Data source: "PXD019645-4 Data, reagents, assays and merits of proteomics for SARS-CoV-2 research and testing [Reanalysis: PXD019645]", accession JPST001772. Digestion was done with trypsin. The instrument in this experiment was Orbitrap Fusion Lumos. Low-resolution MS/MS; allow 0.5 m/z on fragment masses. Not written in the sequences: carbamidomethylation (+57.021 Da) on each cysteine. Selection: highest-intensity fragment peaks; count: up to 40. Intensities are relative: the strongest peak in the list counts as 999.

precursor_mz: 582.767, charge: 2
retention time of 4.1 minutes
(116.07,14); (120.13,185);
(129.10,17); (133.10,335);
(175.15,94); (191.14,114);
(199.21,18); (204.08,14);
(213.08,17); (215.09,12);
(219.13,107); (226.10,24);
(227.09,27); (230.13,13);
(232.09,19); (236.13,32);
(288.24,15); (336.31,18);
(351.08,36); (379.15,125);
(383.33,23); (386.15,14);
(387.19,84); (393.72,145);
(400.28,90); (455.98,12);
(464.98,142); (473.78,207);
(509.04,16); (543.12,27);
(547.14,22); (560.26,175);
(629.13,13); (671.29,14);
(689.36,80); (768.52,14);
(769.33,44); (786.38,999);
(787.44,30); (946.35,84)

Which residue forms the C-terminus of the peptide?
Arginine (R).

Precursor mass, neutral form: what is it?
1163.519 Da, calculated as (m/z − 1.00728) × 2.

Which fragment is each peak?
175.15 y1
191.14 a2
219.13 b2
351.08 a3
379.15 b3
383.33 y3-NH3
393.72 y6²⁺
400.28 y3
464.98 y7-H2O²⁺
473.78 y7²⁺
560.26 y4
689.36 y5
769.33 y6-NH3
786.38 y6
787.44 y6 iso1
946.35 y7

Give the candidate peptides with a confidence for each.
FACPECPKR
Estimated confidence: very strong

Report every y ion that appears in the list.
y1, y3, y4, y5, y6 and y7.

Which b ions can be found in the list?
b2 and b3.

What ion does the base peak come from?
m/z 786.38 is due to y6, that is, the last 6 residues (PECPKR), charge 1+.

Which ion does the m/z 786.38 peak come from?
The peak at m/z 786.38 is the ion y6, which here means the last 6 residues (PECPKR), charge 1+.